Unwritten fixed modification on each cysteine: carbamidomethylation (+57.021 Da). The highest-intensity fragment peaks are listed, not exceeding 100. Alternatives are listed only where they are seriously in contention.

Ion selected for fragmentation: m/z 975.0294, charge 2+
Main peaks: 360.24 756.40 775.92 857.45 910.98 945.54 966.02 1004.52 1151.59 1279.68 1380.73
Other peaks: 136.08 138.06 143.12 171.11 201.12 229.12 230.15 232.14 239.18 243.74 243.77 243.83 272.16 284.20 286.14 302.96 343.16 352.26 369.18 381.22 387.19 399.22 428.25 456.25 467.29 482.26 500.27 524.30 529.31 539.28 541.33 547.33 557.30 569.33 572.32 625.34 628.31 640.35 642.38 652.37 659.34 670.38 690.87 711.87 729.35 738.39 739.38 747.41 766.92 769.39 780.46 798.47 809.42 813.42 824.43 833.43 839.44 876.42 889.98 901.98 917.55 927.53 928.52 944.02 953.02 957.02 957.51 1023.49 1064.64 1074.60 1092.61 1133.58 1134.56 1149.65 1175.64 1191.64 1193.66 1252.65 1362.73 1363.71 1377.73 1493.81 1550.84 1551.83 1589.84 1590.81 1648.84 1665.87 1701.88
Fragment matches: 360.24 y3; 572.32 y5; 659.34 y6; 756.40 y7; 857.45 y8; 1004.52 y9; 1151.59 y10; 1279.68 y11; 1380.73 y12; 690.87 y12^2; 1493.81 y13; 747.41 y13^2; 1550.84 y14; 775.92 y14^2; 1665.87 y15; 833.43 y15^2; 889.98 y16^2; 171.11 b2; 284.20 b3; 399.22 b4; 456.25 b5; 569.33 b6; 670.38 b7; 798.47 b8; 945.54 b9; 1092.61 b10; 1193.66 b11; 1589.84 b15; 901.98 b17^2; 738.39 y7-18; 739.38 y7-17; 839.44 y8-18; 1133.58 y10-18; 1134.56 y10-17; 1362.73 y12-18; 766.92 y14-18^2; 1648.84 y15-17; 824.43 y15-18^2; 381.22 b4-18; 652.37 b7-18; 780.46 b8-18; 927.53 b9-18; 928.52 b9-17; 1074.60 b10-18; 1175.64 b11-18; 143.12 a2; 428.25 a5; 541.33 a6; 642.38 a7; 917.55 a9; 966.02 p-18^2; 201.12 int(ID-28); 229.12 int(ID); 230.15 int(TK); 272.16 int(GLT); 286.14 int(IDG); 387.19 int(DGLT)
Interpretation: GLIDGLTKFFTPSPDGRK [secure]
PTMs: none; Molecular formula: C89H141N23O26; Theoretical neutral mass: 1948.0418 Da; Intensity explained: 78%; Bond coverage: 14 of 17; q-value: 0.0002; Species: Homo sapiens; Precursor neutral mass: 1948.044 Da

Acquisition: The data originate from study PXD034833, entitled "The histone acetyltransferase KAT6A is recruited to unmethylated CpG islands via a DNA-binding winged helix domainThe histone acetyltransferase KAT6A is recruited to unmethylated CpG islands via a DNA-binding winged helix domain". organism=Homo sapiens. Sample details: strain: HEK293; material: cells; extract: FLAG immunoprecipitation. Digestion was done with trypsin. How were the spectra acquired? On Q Exactive HF, using HCD.